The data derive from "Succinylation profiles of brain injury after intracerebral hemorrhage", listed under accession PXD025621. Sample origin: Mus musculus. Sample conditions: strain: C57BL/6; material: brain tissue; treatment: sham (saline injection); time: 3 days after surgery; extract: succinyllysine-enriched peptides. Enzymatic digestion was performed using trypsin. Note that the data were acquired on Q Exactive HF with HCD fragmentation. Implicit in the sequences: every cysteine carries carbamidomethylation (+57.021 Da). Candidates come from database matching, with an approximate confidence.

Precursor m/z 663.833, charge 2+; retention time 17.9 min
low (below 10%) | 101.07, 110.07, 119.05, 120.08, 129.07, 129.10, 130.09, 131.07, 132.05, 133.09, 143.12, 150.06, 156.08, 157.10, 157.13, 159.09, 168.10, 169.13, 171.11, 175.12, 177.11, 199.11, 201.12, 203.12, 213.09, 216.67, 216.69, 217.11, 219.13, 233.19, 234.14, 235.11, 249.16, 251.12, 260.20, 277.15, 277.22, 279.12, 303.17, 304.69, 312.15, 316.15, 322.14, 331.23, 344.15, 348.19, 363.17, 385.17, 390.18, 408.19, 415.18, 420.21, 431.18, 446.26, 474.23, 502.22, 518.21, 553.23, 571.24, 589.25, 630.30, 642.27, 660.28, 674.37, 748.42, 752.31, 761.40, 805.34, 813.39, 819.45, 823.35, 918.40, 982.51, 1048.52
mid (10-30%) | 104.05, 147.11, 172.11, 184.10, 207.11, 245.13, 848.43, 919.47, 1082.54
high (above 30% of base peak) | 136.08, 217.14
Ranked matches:
1. MIYASSK[+100.0160]DAIK [confident]
Monoisotopic mass: 1325.6537 Da
Intensity explained: 64%
Bond coverage: 9 of 10
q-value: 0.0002
Neutral mass: 1325.651 Da
Peak assignments: 147.11 y1 | 260.20 y2 | 331.23 y3 | 446.26 y4 | 674.37 y5 | 761.40 y6 | 848.43 y7 | 919.47 y8 | 1082.54 y9 | 245.13 b2 | 408.19 b3 | 129.10 y1-18 | 130.09 y1-17 | 390.18 b3-18 | 217.14 a2 | 207.11 int(YA-28) | 235.11 int(YA) | 249.16 int(IY-28) | 277.15 int(IY) | 316.15 int(SK[+100.0160]) | 322.14 int(YAS) | 344.15 int(K[+100.0160]D) | 348.19 int(IYA) | 415.18 int(K[+100.0160]DA) | 431.18 int(SK[+100.0160]D) | 502.22 int(SK[+100.0160]DA) | 518.21 int(SSK[+100.0160]D) | 104.05 imm(M) | 136.08 imm(Y)